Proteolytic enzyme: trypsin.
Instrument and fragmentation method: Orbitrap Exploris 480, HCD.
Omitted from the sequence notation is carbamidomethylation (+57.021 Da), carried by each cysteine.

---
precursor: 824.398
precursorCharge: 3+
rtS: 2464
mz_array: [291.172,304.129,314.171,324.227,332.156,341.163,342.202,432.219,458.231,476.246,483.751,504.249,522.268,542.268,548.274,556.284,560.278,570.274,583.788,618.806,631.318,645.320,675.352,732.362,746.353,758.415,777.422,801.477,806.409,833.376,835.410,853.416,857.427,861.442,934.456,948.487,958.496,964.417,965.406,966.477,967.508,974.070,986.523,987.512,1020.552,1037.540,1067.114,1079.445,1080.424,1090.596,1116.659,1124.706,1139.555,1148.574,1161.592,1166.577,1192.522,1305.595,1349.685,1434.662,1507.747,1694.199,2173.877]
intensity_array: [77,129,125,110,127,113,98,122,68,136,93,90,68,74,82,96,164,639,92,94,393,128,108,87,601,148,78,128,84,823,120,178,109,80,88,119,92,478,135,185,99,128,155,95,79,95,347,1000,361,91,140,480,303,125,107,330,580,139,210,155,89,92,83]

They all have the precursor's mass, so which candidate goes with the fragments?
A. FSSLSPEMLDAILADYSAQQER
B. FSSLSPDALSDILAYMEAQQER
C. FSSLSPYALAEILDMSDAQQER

C, peptide FSSLSPYALAEILDMSDAQQER.

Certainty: 99%
Marked peaks:
304.129,b3-H2O
314.171,int(LAE)
342.202,int(ILD)
432.219,y3
504.249,b5-H2O
542.268,y4-H2O
560.278,y4
631.318,y5
746.353,y6
833.376,y7
835.410,b8-H2O
853.416,b8
948.487,b9-H2O
964.417,y8
966.477,b9
1037.540,b10
1079.445,y9
1148.574,b11-H2O
1166.577,b11
1192.522,y10
1305.595,y11
1434.662,y12
1507.747,b14